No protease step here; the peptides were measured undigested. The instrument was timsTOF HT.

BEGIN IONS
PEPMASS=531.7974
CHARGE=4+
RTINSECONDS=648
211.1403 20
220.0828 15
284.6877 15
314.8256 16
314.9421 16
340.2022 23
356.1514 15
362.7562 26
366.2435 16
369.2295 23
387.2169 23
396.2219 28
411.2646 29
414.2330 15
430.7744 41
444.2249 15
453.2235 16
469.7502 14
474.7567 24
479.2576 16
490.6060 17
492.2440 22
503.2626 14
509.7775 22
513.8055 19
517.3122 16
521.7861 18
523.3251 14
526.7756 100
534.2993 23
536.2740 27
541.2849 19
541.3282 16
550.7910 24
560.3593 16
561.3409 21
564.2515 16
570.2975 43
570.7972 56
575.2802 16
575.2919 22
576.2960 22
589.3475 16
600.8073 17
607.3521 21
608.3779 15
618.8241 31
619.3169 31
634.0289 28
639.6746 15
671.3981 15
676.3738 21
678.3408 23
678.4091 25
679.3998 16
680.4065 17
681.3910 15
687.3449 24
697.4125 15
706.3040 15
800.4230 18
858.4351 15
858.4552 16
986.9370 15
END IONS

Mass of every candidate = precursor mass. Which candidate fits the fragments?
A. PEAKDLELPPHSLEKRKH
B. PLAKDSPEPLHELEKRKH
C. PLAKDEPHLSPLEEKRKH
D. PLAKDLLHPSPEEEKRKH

D.

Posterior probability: 0.99
Peak identities: 211.1403: b2; 284.6877: y4++; 340.2022: y5-H2O++; 479.2576: y16++++; 526.7756: y8++; 570.2975: y9++; 570.7972: y9++ isotope; 618.8241: y10++; 676.3738: y17+++; 678.3408: y11-H2O++; 679.3998: y5-H2O; 687.3449: y11++; 697.4125: y5; 800.4230: y13++